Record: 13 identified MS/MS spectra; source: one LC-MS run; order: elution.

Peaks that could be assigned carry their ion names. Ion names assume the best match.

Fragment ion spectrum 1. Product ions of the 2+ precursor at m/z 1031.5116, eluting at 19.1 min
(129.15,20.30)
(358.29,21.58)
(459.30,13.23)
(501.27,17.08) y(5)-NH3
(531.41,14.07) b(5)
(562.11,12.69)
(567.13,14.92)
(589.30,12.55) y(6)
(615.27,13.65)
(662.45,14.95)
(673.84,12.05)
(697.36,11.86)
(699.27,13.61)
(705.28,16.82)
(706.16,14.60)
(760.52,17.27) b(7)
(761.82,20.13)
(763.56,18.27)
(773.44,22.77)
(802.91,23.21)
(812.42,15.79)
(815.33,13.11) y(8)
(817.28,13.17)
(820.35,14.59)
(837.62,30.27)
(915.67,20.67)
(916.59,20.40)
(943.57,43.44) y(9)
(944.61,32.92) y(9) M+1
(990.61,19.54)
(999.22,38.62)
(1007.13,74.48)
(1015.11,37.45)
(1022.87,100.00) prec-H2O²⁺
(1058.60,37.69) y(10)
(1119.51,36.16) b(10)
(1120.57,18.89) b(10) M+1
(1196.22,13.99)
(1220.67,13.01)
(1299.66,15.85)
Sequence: SRTSVQTEDDQLIAGQSAR
P(correct): 0.90
Molecular formula: C82H140N28O34
Order taken from the database: S1-V5, Q6-T7, E8-D9, A14-R19

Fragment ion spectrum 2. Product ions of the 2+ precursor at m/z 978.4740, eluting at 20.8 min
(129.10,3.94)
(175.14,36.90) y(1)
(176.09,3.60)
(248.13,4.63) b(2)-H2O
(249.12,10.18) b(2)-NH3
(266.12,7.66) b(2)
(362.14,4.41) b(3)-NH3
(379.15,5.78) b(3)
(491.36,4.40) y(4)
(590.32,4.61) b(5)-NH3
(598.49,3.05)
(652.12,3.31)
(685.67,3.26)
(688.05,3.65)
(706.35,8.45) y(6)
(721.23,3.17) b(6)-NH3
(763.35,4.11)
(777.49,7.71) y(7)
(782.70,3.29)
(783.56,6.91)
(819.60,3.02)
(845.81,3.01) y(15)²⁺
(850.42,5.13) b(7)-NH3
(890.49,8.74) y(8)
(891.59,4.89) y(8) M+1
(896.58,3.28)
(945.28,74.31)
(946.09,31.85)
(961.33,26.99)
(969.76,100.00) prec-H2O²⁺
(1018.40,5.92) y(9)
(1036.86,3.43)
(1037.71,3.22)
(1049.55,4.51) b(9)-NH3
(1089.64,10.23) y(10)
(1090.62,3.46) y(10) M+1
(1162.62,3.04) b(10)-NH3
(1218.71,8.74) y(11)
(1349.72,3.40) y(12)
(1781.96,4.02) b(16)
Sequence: QHLNNMEAQLASQSTQR
P(correct): 0.99
Molecular formula: C78H130N28O29S
Organism: Mus musculus
Order taken from the database: Q1-H2, S12-Q13, S14-Q16

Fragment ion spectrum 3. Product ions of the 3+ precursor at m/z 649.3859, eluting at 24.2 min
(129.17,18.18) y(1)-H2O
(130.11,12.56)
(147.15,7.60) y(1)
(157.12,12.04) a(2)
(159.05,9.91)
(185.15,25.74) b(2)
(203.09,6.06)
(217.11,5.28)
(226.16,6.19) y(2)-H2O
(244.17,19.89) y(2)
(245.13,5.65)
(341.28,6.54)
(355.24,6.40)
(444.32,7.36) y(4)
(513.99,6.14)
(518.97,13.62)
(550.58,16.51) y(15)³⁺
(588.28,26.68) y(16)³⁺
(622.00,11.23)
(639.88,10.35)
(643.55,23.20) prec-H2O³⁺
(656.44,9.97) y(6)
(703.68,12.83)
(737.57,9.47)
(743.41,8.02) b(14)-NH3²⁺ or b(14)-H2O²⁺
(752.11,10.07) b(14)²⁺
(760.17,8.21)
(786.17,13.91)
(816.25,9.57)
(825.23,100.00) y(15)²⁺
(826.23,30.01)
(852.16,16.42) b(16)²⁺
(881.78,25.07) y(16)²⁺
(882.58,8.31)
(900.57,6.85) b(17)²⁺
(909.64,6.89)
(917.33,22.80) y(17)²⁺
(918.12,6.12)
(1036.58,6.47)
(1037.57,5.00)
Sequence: LALPSRPGLEKKPDSLPK
P(correct): 0.90
Molecular formula: C88H152N24O25
Organism: Mus musculus
Order taken from the database: P4-K12, P13-D14, S15-L16

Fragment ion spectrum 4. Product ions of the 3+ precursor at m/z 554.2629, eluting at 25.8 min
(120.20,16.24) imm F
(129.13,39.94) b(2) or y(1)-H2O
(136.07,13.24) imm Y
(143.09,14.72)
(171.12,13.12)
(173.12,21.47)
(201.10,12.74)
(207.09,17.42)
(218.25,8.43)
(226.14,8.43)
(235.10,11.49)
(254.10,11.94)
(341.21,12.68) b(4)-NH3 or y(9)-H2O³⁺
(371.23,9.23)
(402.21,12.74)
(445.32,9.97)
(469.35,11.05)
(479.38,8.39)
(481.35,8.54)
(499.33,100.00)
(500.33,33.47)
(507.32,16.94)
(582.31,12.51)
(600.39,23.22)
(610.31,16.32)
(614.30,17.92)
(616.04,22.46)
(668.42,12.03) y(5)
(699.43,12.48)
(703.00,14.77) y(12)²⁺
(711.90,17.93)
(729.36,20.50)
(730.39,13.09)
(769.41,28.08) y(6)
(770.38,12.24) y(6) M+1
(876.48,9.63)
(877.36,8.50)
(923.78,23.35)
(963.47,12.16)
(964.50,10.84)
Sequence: AGQTTYNGVTDCFRK
P(correct): 0.90
Molecular formula: C70H109N21O24S
Organism: Mus musculus
Order taken from the database: A1-Q3, T4-V9, D11-K15

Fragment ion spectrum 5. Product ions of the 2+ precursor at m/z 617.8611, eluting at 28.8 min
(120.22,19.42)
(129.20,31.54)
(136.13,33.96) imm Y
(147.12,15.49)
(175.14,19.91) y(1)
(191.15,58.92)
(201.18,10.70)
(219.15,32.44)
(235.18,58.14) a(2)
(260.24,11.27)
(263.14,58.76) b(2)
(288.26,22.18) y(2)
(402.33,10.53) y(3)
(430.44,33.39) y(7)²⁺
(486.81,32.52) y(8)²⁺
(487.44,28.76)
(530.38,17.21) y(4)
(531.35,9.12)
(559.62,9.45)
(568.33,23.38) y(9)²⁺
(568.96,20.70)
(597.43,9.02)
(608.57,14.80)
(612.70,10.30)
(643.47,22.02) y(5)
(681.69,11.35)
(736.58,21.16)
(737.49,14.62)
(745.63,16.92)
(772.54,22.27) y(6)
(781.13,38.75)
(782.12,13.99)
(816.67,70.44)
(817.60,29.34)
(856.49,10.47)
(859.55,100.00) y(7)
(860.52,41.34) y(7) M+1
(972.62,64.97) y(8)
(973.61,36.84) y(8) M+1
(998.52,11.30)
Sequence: VYISELKNIR
P(correct): 0.99
Molecular formula: C56H95N15O16
Organism: Mus musculus
Order taken from the database: none

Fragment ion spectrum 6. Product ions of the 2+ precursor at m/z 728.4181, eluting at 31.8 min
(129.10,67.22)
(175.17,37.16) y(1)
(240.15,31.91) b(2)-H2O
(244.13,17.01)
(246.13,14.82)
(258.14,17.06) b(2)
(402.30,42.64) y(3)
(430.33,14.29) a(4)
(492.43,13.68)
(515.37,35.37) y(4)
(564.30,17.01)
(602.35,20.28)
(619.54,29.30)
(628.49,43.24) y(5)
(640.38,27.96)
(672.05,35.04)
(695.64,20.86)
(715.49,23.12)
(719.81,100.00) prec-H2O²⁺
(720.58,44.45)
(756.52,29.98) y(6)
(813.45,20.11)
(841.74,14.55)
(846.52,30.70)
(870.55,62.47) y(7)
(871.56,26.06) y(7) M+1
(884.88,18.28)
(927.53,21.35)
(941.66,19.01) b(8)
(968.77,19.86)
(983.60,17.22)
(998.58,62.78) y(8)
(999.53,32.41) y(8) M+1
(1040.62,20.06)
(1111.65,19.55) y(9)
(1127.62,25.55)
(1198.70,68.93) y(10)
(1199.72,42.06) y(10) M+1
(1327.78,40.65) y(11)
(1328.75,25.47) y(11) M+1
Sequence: KESLQNQLINIR
P(correct): 0.99
Molecular formula: C62H110N20O20
Organism: Mus musculus
Order taken from the database: N10-I11

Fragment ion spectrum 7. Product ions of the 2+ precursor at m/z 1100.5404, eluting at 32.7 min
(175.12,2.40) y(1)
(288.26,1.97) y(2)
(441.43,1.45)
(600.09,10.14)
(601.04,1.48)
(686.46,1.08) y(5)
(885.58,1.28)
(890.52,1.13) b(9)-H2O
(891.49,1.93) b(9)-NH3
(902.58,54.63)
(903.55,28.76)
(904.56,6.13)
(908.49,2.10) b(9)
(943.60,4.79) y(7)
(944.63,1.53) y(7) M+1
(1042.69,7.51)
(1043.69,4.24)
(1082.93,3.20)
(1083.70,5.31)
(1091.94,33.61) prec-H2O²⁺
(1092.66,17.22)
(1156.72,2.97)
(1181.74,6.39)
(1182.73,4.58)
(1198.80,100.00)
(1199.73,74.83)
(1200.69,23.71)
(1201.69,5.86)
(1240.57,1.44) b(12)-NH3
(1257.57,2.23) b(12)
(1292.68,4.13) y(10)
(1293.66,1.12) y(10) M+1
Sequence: QASHAQLGDAYDQEIRELR
P(correct): 0.90
Molecular formula: C92H146N30O33
Organism: Mus musculus
Order taken from the database: Q1-D9, A10-D12, Q13-E14, I15-E17

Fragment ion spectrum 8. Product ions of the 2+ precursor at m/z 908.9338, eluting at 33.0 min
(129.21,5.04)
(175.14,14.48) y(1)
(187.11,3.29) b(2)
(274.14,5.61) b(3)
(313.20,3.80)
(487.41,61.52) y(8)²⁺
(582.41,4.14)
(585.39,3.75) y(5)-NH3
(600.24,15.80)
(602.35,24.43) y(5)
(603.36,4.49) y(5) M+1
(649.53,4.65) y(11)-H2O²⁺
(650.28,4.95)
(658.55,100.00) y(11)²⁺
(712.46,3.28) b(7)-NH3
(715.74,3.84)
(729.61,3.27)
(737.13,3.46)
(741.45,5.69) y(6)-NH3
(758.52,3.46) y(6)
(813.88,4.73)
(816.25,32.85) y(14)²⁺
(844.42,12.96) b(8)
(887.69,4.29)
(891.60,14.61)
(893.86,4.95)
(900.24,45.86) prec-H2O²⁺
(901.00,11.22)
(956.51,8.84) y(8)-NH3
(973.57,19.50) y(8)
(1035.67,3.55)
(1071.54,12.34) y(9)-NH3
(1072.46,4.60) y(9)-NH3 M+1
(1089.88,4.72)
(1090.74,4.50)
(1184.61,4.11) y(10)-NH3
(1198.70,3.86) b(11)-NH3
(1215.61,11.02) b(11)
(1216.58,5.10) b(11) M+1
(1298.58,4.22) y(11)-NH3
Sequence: GESLDNLDSQRPGSWR
P(correct): 0.99
Molecular formula: C75H117N25O28
Organism: Mus musculus
Order taken from the database: G1-E2, L4-D5, N6-D8, S9-Q10, P12-W15

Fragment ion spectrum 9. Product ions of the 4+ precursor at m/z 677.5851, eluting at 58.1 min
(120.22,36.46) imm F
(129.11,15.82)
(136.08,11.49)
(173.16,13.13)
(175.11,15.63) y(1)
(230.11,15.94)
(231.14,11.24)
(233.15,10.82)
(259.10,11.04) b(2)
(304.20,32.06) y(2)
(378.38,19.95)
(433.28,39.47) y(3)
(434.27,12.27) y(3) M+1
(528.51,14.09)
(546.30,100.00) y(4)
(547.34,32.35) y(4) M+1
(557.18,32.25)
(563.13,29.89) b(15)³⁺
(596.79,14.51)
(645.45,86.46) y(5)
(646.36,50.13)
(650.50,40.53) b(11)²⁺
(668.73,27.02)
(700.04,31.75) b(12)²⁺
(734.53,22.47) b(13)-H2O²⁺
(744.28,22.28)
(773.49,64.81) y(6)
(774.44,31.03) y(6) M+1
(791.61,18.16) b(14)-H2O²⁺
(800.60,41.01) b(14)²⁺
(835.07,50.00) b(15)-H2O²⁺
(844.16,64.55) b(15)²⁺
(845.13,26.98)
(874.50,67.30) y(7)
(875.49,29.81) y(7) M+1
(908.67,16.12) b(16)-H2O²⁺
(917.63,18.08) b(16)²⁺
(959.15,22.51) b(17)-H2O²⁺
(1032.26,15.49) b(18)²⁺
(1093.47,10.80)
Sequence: EELKRDLGDQDVSNSFTQVLEER
P(correct): 0.99
Molecular formula: C113H183N33O44
Organism: Mus musculus
Order taken from the database: L3-D11, S13-N14

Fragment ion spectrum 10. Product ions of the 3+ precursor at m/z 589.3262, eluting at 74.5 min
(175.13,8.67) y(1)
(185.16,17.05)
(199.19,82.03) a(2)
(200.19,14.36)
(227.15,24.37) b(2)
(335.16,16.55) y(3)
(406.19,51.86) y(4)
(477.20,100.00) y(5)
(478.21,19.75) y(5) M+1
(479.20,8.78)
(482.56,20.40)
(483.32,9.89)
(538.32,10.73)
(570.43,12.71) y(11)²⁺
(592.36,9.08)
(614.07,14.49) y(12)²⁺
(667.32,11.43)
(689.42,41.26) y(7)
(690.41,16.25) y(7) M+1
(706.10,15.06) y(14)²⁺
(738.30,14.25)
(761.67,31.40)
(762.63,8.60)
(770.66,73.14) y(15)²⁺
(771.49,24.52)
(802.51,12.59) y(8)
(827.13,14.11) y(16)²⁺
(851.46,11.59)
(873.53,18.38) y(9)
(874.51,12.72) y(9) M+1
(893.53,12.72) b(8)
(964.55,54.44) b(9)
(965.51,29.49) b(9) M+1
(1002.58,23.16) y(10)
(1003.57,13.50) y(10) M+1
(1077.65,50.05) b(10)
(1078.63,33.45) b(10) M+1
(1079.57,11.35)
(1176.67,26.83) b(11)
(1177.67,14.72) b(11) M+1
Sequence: LIEALSHEAIVLAACGR
P(correct): 0.99
Molecular formula: C77H132N22O23S
Organism: Mus musculus
Order taken from the database: A4-L5, C15-G16

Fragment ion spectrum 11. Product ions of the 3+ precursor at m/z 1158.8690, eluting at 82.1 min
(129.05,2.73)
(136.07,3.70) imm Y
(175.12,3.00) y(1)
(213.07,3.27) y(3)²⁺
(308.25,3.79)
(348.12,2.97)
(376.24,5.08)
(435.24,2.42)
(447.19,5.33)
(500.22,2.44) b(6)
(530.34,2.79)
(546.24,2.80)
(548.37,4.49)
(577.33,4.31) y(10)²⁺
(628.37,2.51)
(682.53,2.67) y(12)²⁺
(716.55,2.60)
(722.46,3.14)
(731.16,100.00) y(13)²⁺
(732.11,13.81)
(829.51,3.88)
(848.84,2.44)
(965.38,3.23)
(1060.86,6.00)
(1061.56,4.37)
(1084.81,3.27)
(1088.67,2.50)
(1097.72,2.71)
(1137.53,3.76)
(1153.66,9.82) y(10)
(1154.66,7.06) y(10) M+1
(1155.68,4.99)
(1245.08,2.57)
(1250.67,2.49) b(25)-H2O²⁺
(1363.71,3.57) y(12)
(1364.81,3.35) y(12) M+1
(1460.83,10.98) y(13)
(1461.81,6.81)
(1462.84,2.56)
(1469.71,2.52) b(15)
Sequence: SGQGGISTESDCAFEPDYAVPPLPVSEGMQHIR
P(correct): 0.90
Molecular formula: C149H228N40O52S2
Organism: Mus musculus
Order taken from the database: S1-I6, S7-E15, P16-V20, P22-L23, P24-Q30, H31-I32

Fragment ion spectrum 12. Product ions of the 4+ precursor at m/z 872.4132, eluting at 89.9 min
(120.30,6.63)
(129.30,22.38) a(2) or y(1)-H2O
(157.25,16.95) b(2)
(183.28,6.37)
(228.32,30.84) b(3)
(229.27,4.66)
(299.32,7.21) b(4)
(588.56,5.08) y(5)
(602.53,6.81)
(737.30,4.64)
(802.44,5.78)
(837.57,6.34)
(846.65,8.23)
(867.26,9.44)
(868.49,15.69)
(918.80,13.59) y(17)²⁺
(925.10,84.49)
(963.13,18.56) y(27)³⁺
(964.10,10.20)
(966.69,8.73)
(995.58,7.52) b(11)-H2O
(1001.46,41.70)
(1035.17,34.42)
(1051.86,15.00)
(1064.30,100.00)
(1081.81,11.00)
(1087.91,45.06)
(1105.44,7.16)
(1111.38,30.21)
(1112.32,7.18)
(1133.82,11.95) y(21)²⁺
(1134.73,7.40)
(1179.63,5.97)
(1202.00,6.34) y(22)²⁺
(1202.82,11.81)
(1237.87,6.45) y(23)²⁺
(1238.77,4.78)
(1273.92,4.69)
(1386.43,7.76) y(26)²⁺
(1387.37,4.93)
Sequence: GVAASTNDPEAAHAMLDSARDVMEGSAMLIQEAK
P(correct): 0.90
Molecular formula: C143H236N42O53S3
Organism: Mus musculus
Order taken from the database: G1-V2, S5-N7, P9-A11, A14-D17, S18-L29, I30-K34

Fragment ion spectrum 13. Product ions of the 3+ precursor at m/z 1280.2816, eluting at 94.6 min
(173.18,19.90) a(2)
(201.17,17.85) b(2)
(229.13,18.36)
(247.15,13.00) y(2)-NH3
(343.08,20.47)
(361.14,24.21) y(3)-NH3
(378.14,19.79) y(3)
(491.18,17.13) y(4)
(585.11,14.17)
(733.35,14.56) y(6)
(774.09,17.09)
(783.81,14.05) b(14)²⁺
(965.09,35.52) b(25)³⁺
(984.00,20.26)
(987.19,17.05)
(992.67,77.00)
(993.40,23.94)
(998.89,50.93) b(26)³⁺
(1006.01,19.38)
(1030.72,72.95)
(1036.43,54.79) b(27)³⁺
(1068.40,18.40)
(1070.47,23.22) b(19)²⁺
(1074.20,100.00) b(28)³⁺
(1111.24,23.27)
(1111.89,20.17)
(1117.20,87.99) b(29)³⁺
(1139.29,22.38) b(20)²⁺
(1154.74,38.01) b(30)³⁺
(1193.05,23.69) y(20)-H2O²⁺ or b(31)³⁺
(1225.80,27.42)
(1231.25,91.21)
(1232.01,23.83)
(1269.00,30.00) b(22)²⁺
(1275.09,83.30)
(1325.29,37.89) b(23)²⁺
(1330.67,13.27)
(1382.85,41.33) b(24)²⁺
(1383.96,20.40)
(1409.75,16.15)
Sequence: SIDDLEEKVAHAKEENLSMHQMLDQTLLELNNM
P(correct): 0.90
Molecular formula: C161H264N44O58S3
Order taken from the database: S1-I2, D3-E14, E15-M19, Q21-M22, N31-M33

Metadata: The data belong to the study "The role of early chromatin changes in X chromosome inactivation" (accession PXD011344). This one is from Mus musculus. Sample conditions: strain: TX1072 female embryonic stem cell line or derived clone; material: embryonic stem cell nuclear extract; extract: anti-FLAG immunoprecipitation, on-bead digest. Protein cleavage by trypsin. Peptides were fragmented with HCD and the spectra were recorded on Orbitrap Fusion. MS2 resolution: low (0.5 m/z tolerance).